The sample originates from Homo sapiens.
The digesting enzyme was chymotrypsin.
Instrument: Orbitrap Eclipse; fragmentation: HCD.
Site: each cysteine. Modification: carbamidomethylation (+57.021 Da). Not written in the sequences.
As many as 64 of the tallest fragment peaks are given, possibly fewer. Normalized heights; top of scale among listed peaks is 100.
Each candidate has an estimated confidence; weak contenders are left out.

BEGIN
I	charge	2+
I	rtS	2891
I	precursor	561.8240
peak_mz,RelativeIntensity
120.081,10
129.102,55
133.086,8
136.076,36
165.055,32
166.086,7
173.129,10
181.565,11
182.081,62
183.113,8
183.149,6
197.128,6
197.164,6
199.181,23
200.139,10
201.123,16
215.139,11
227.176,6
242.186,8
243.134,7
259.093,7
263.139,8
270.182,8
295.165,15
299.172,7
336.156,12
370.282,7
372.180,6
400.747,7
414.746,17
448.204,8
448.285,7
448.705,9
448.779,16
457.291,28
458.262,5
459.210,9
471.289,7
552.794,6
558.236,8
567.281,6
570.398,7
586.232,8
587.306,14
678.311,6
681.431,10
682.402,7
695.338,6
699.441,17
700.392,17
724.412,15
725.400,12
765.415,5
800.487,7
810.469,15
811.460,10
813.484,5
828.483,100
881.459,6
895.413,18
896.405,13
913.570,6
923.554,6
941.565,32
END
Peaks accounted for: 182.081 (y1); 295.165 (y2); 881.459 (y7); 242.186 (b2); 370.282 (b3); 570.398 (b5); 699.441 (b6); 828.483 (b7); 414.746 (b7 2+); 941.565 (b8); 471.289 (b8 2+); 681.431 (b6-H2O); 810.469 (b7-H2O); 811.460 (b7-NH3); 923.554 (b8-H2O); 800.487 (a7); 913.570 (a8); 173.129 (int(SL-CO)); 183.113 (int(SL-H2O)); 201.123 (int(SL)); 215.139 (int(LE-CO)); 243.134 (int(LE)); 259.093 (int(EE)); 458.262 (int(KSLE)); 459.210 (int(SLEE)); 136.076 (immonium Y)
Best hit: KIKSLEEIY
ID confidence: confident, 99%
Alternatives: -
PTMs: none | Calculated mass: 1121.6332 Da | Mass error: +0.2 ppm | From protein: Small ribosomal subunit protein uS5 (RPS2, P15880) | Organism: Homo sapiens | Specificity: one end was not made by the enzyme